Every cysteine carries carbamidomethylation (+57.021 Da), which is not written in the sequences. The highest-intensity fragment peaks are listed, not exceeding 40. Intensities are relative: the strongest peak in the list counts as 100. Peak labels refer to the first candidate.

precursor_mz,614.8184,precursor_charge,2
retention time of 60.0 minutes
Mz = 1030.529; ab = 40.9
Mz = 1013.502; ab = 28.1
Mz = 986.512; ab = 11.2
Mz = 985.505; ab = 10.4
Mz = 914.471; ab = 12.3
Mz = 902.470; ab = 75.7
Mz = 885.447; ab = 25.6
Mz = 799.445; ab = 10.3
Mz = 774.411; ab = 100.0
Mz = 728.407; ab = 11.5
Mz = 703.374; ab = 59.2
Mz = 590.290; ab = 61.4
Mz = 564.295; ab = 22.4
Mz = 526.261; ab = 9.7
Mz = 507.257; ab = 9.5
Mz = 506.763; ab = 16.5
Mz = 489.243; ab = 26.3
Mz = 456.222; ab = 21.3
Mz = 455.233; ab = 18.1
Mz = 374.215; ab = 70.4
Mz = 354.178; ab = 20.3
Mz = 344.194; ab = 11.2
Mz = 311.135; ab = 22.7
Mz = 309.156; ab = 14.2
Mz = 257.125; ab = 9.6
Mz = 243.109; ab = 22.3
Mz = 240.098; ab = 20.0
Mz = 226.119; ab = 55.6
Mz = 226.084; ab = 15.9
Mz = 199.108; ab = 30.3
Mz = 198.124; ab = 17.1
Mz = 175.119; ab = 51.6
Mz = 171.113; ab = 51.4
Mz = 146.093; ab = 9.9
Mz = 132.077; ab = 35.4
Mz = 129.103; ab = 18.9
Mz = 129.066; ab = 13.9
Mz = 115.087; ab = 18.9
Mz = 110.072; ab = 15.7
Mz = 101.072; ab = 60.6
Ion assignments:
175.119 → y1+ +R
374.215 → y3+ +AQ
489.243 → y4+ +D
590.290 → y5+ +T
703.374 → y6+ +L
774.411 → y7+ +A
902.470 → y8+ +Q
1030.529 → y9+ +Q
564.295 → y10++ +P
199.108 → b2+ +TP
526.261 → b5+ +QQA
885.447 → y8-NH3+
1013.502 → y9-NH3+
506.763 → y9-H2O++
507.257 → y9-NH3++
309.156 → b3-H2O+
171.113 → a2+
198.124 → int PQ-CO
226.119 → int PQ
257.125 → int QQ
354.178 → int PQQ
101.072 → immonium Q
ID: TPQQALTDAQR
Match probability: 0.99
Formula: C50H85N17O19; Calculated mass: 1227.6208 Da; Share of listed intensity explained: 74%; Bond coverage: 9 of 10; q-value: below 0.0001; Organism: Bordetella bronchiseptica

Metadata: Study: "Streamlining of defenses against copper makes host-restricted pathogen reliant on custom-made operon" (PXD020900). The biological material was derived from Bordetella bronchiseptica. Conditions of this sample: material: cells; medium: Stainer-Scholte medium. Digest: trypsin. The measurements were made on Q Exactive.